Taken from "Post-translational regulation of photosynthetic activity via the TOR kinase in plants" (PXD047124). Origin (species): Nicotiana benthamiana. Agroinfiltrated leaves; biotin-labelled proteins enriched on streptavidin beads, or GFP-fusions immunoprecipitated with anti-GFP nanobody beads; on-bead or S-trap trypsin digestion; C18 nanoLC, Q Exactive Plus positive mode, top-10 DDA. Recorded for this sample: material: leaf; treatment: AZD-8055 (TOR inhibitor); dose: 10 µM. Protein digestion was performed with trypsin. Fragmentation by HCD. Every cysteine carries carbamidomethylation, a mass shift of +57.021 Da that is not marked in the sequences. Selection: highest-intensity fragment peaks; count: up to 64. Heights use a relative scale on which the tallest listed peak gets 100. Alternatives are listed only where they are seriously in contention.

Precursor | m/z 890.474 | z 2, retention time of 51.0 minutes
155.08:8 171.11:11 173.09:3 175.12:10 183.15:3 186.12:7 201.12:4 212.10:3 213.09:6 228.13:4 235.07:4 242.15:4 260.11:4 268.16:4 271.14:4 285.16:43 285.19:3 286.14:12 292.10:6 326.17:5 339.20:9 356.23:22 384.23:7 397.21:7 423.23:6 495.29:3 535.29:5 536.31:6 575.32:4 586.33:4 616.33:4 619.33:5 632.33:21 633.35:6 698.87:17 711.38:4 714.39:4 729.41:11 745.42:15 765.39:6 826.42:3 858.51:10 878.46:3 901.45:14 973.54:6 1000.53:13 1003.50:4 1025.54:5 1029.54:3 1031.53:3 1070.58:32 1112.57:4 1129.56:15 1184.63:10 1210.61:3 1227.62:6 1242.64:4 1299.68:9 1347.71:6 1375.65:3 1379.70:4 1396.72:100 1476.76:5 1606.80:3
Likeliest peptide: IGNVPGIEVGDIFFFR 99%
Modified residues: none | Matched intensity: 53% | Precursor neutral mass: 1778.933 Da | Residues the ladder does not order: I1-G2, G10-D11
Peak annotations:
- y1, 175.12
- y4, 616.33
- y5, 729.41
- y7, 901.45
- y8, 1000.53
- y9, 1129.56
- y10, 1242.64
- y11, 1299.68
- y12, 1396.72
- y12++, 698.87
- b2, 171.11
- b3, 285.16
- b4, 384.23
- y6-H2O, 826.42
- y12-NH3, 1379.70
- a4, 356.23
- internal PG, 155.08
- internal PGI, 268.16
- internal GNV, 271.14
- internal PGIE, 397.21